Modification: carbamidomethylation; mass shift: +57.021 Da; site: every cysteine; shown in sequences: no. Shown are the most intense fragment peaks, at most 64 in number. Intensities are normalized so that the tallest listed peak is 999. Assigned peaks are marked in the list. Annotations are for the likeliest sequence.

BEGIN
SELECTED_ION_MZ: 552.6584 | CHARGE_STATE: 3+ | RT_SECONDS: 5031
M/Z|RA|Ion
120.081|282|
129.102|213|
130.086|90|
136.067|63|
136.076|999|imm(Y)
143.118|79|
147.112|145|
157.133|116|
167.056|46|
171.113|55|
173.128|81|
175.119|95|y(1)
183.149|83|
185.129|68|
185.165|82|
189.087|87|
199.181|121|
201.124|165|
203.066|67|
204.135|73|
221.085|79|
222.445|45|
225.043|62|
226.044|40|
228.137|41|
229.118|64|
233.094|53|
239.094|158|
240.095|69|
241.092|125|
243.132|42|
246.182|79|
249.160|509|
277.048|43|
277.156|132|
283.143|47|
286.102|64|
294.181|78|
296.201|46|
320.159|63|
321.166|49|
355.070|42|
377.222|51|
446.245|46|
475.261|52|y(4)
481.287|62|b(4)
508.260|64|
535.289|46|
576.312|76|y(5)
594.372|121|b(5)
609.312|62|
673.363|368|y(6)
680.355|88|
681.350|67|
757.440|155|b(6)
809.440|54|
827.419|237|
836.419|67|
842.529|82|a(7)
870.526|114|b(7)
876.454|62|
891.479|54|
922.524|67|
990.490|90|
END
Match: RLPNLYLLPTAQTR, probability 99%
Molecular formula: C75H126N22O20 | Calculated monoisotopic mass: 1654.9519 Da | Intensity explained: 30% | Cleavages seen: 8 of 13 | Precursor neutral mass: 1654.953 Da

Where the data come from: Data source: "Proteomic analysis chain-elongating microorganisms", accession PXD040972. For digestion, trypsin was used. Precursors were fragmented using HCD; instrument: Q Exactive.